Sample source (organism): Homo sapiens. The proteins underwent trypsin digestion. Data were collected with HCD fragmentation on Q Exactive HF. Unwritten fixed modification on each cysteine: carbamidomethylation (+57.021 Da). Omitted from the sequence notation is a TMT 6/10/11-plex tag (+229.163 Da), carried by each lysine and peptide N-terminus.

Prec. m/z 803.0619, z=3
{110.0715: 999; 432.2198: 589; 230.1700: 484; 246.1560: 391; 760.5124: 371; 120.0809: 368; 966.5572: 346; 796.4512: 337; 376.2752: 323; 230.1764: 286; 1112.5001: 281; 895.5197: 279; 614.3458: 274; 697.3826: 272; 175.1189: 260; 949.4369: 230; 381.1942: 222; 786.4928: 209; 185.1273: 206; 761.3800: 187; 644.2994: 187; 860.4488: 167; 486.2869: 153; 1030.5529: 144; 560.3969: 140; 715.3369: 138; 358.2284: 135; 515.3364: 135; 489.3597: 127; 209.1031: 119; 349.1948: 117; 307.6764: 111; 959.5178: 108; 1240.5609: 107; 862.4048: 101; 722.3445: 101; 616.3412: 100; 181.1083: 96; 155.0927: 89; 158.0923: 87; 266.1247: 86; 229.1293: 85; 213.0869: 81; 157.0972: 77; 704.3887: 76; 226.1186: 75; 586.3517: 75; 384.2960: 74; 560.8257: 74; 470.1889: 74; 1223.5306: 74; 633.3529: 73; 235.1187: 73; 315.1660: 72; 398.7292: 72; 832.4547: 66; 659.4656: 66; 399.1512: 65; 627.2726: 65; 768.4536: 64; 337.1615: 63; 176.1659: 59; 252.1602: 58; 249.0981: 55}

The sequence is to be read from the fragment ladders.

The 3+ precursor at m/z 803.0619 corresponds to a neutral mass of 2406.164 Da.

y series, C-terminal residue first, counted from water plus a proton (19.018):
y1 175.1189: +156.1011 = R
y2 246.1560: +71.0371 = A
y? 432.2198: +186.0638 = a gap consistent with W, or A + D, or E + G
y? 644.2994: +212.0796 = a gap consistent with D + P
y? 715.3369: +71.0375 = A
y? 862.4048: +147.0679 = F
y? 949.4369: +87.0321 = S
y? 1112.5001: +163.0632 = Y
y? 1240.5609: +128.0608 = Q
From: last y ion; to: whole peptide (MH+); difference: 1166.61 = a stretch of undetermined residues

b ions read from the N-terminal end; the starting point is a proton (1.007):
b1 358.2284: +357.2211 = Q with the terminal +229.16
b2 486.2869: +128.0585 = Q
b3 614.3458: +128.0589 = Q
b4 761.3800: +147.0342 = M(+15.99)
b5 860.4488: +99.0688 = V
b6 959.5178: +99.0690 = V
b7 1030.5529: +71.0351 = A

Given the precursor mass, the b ion at 1030.5529 and the y ion at 1240.5609 break bonds that are 137.06 apart: H

These singly charged ions give only part of the sequence: QQQM(ox)VVAHQYSFA<212.0796><186.0638>AR.

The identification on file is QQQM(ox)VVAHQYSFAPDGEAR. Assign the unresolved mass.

212.0796: PD, 212.080 by calculation
186.0638: GE, 186.064 by calculation
The peptide's calculated mass is 2406.159 Da.

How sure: secure
Fragment ions: y1+ (175.12), y2+ (246.16), y4+ (432.22), y6+ (644.30), y7+ (715.34), y8+ (862.40), y9+ (949.44), y10+ (1112.50), y11+ (1240.56), b1+ (358.23), b2+ (486.29), b3+ (614.35), b4+ (761.38), b5+ (860.45), b6+ (959.52), b7+ (1030.55), y1-NH3+ (158.09), y2-NH3+ (229.13), y6-NH3+ (627.27), y11-NH3+ (1223.53), b4-CH4SO+ (697.38), b5-CH4SO+ (796.45), b6-CH4SO+ (895.52), b7-CH4SO+ (966.56), a3+ (586.35), a5+ (832.45), int AH-CO (181.11), int AH (209.10), int PD (213.09), int HQ (266.12), int AHQ (337.16), int PDGE (399.15), int PDGEA (470.19), immonium H (110.07), immonium F (120.08), intact tag (230.17)